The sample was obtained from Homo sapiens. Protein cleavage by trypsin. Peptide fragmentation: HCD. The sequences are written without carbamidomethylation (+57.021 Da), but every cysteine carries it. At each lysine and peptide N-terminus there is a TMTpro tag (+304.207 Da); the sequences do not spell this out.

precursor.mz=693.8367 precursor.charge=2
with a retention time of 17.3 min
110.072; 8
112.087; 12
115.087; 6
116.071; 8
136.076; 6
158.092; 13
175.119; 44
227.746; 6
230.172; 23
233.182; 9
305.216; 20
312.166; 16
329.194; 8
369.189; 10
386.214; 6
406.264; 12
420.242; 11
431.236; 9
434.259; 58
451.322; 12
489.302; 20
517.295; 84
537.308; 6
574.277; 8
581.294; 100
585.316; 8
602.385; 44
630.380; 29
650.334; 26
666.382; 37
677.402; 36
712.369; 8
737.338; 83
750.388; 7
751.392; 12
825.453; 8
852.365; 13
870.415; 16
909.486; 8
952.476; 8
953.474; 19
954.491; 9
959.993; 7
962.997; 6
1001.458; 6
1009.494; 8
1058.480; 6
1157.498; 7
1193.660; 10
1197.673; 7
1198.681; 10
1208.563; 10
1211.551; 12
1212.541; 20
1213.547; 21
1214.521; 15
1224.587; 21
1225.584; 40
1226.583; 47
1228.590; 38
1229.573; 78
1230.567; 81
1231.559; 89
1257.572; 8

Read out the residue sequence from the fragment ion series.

In neutral form, the 2+ precursor at m/z 693.8367 has a mass of 1385.659 Da.

y series read C-terminus first; origin at water plus a proton (19.018):
y1 175.119: +156.101 = R
y3 329.194: +154.075 = maybe G + P; order not shown
y4 386.214: +57.020 = G
y6 574.277: +188.063 = maybe G + M, or S + T; order not shown
y7 737.338: +163.061 = Y
y8 852.365: +115.027 = D
From the last y ion up to MH+: 534.30 = maybe E + T, or M + V, after taking off the terminal +304.21; order not shown

Here is the b series, read from the N-terminus and starting from a proton (1.007):
b1 406.264: +405.257 = T with the terminal +304.21
b3 650.334: +244.070 = maybe D + E, or M(+15.99) + P; order not shown
b5 870.415: +220.081 = maybe G + Y; order not shown
b6 1001.458: +131.043 = M
b7 1058.480: +57.022 = G
b9 1212.541: +154.061 = maybe G + P; order not shown
End of the b ladder to MH+ - H2O: 156.11 = R

Across the two ladders, b 406.264 to the complement of y 852.365: 129.04 = E
Across the two ladders, b 870.415 to the complement of y 574.277: 57.02 = G

These singly charged ions give only part of the sequence: TEDYGMG[154.061 Da]R.

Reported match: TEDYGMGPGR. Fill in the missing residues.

154.061 Da is PG, whose residues add up to 154.074.
Its calculated mass is 1385.657 Da, and the precursor gives 1385.659.

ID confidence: very strong, 99%
Peaks accounted for: 112.087 is imm(R-NH3), 136.076 is imm(Y), 158.092 is y1-NH3+, 175.119 is y1+, 305.216 is cleaved tag, 312.166 is y3-NH3+, 329.194 is y3+, 369.189 is y4-NH3+, 386.214 is y4+, 406.264 is b1+, 517.295 is b2-H2O+, 574.277 is y6+, 650.334 is b3+, 737.338 is y7+, 852.365 is y8+, 870.415 is b5+, 1001.458 is b6+, 1058.480 is b7+, 1212.541 is b9+, 1213.547 is b9+ 13C